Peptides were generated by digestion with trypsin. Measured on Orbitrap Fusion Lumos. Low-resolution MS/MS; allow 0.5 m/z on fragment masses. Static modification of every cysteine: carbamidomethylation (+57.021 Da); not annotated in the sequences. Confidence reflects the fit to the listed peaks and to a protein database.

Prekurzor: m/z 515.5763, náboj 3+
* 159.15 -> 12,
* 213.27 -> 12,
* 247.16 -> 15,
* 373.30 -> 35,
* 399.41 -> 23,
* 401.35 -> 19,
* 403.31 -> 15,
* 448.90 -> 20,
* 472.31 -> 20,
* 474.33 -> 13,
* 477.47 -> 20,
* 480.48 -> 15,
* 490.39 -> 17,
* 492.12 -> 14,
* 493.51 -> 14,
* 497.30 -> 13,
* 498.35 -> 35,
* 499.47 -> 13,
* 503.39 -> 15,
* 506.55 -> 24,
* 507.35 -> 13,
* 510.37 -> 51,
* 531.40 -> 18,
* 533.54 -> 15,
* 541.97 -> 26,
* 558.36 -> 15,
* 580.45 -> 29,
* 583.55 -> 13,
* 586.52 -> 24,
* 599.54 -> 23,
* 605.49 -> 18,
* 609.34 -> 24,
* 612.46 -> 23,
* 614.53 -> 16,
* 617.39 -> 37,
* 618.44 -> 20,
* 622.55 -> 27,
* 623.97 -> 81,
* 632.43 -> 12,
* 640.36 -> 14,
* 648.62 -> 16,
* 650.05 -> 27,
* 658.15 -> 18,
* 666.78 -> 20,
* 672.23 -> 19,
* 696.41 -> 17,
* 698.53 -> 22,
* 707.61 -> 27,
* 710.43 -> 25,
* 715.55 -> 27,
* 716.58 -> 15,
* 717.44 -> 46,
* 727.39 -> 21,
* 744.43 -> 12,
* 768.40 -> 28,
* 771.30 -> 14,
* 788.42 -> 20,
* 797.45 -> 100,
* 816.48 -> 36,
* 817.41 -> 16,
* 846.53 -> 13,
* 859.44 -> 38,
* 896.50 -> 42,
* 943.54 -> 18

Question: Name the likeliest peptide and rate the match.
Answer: MDTDWVSTVHPTR [secure]

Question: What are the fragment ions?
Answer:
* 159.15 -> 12 [immonium W],
* 213.27 -> 12 [?],
* 247.16 -> 15 [b2],
* 373.30 -> 35 [y3],
* 399.41 -> 23 [y7²⁺],
* 401.35 -> 19 [?],
* 403.31 -> 15 [?],
* 448.90 -> 20 [y8²⁺],
* 472.31 -> 20 [?],
* 474.33 -> 13 [?],
* 477.47 -> 20 [?],
* 480.48 -> 15 [?],
* 490.39 -> 17 [?],
* 492.12 -> 14 [?],
* 493.51 -> 14 [?],
* 497.30 -> 13 [?],
* 498.35 -> 35 [?],
* 499.47 -> 13 [?],
* 503.39 -> 15 [?],
* 506.55 -> 24 [?],
* 507.35 -> 13 [?],
* 510.37 -> 51 [y4],
* 531.40 -> 18 [?],
* 533.54 -> 15 [?],
* 541.97 -> 26 [y9²⁺],
* 558.36 -> 15 [?],
* 580.45 -> 29 [?],
* 583.55 -> 13 [?],
* 586.52 -> 24 [?],
* 599.54 -> 23 [y10²⁺],
* 605.49 -> 18 [?],
* 609.34 -> 24 [y5],
* 612.46 -> 23 [?],
* 614.53 -> 16 [?],
* 617.39 -> 37 [?],
* 618.44 -> 20 [?],
* 622.55 -> 27 [?],
* 623.97 -> 81 [?],
* 632.43 -> 12 [?],
* 640.36 -> 14 [?],
* 648.62 -> 16 [?],
* 650.05 -> 27 [y11²⁺],
* 658.15 -> 18 [?],
* 666.78 -> 20 [?],
* 672.23 -> 19 [?],
* 696.41 -> 17 [?],
* 698.53 -> 22 [?],
* 707.61 -> 27 [y12²⁺],
* 710.43 -> 25 [y6],
* 715.55 -> 27 [?],
* 716.58 -> 15 [?],
* 717.44 -> 46 [?],
* 727.39 -> 21 [?],
* 744.43 -> 12 [?],
* 768.40 -> 28 [?],
* 771.30 -> 14 [?],
* 788.42 -> 20 [?],
* 797.45 -> 100 [y7],
* 816.48 -> 36 [?],
* 817.41 -> 16 [?],
* 846.53 -> 13 [?],
* 859.44 -> 38 [?],
* 896.50 -> 42 [y8],
* 943.54 -> 18 [?]

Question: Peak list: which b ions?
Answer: b2.

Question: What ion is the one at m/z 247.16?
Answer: Assignment for m/z 247.16: b2, i.e. the first 2 residues (MD), charge 1+.

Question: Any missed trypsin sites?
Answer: There are none.